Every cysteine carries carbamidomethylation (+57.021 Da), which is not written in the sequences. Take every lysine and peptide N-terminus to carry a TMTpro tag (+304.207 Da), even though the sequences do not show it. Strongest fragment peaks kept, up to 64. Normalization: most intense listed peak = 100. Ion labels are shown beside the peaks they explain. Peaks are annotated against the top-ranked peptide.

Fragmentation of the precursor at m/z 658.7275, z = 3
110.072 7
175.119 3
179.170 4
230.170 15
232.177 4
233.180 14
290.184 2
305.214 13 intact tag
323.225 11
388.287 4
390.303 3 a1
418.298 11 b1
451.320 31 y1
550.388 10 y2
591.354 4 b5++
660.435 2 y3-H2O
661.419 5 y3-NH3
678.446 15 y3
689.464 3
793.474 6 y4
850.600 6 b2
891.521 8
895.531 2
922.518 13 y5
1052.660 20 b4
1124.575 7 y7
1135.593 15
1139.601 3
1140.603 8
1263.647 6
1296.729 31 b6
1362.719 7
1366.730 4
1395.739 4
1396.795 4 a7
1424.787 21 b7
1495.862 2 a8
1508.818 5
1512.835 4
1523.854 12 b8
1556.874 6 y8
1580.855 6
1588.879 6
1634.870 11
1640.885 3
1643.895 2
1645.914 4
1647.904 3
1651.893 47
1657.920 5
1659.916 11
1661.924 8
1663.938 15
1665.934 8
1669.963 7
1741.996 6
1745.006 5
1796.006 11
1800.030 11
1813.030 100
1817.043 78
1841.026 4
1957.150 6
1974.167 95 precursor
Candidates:
* LKSDEDQVK, probability 99%
PTMs: only the fixed ones
Formula: C68[13C]21H151N15[15N]6O27
Precursor mass error: -0.4 ppm
Intensity explained: 39%
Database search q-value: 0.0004
Protein: peptidylprolyl isomerase (FKBP10, A0A9F2QBA3)
Residues: 551-559
Protein's organism: Python bivittatus
Residues whose order the peaks leave open: S3-D4

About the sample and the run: In terms of species, the sample is from Python bivittatus. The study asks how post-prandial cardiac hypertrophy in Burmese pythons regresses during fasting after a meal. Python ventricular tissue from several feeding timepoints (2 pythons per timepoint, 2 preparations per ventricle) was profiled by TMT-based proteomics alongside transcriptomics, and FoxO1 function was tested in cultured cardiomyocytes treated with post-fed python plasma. Sample details: material: heart ventricle tissue; mixed: pooled feeding timepoints (TMT multiplex). The proteins were cleaved with trypsin. Which instrument? Q Exactive HF-X. Fragment m/z values are singly charged equivalents where a charge could be assigned, and as recorded otherwise.